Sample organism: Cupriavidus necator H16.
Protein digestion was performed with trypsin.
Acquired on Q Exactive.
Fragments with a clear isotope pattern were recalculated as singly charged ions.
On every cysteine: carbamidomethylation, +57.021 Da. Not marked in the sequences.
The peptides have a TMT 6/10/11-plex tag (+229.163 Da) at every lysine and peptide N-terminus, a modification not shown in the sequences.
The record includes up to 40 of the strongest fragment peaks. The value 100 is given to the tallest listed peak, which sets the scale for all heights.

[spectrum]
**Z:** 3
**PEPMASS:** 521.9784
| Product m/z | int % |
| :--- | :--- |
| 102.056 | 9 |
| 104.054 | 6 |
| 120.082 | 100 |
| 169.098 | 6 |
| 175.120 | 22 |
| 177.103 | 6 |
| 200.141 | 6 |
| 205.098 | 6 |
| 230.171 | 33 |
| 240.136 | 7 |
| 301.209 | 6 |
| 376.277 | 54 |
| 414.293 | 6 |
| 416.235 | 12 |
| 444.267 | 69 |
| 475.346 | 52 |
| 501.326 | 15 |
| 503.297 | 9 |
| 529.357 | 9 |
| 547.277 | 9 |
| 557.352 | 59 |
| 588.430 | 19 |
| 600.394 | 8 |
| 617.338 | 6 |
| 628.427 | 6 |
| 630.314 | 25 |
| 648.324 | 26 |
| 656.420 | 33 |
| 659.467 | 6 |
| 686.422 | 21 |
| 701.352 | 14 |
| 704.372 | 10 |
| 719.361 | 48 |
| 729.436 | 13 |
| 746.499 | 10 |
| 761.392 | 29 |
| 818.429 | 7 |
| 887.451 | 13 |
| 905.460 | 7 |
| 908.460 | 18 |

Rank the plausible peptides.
{"ADMTAVSALVK": 0.99}

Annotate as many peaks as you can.
376.277 [y1] | 475.346 [y2] | 588.430 [y3] | 659.467 [y4] | 746.499 [y5] | 301.209 [b1] | 416.235 [b2] | 547.277 [b3] | 648.324 [b4] | 719.361 [b5] | 818.429 [b6] | 905.460 [b7] | 630.314 [b4-H2O] | 701.352 [b5-H2O] | 887.451 [b7-H2O] | 104.054 [Imm-M] | 230.171 [intact tag]

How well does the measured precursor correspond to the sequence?
Since the calculated m/z is 521.9775, the error works out to +1.7 ppm.

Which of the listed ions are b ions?
b1, b2, b3, b4, b5, b6 and b7.

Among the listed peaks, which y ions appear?
y1, y2, y3, y4 and y5.

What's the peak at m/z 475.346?
The peak at m/z 475.346 is the ion y2, which here means the last 2 residues (VK), charge 1+.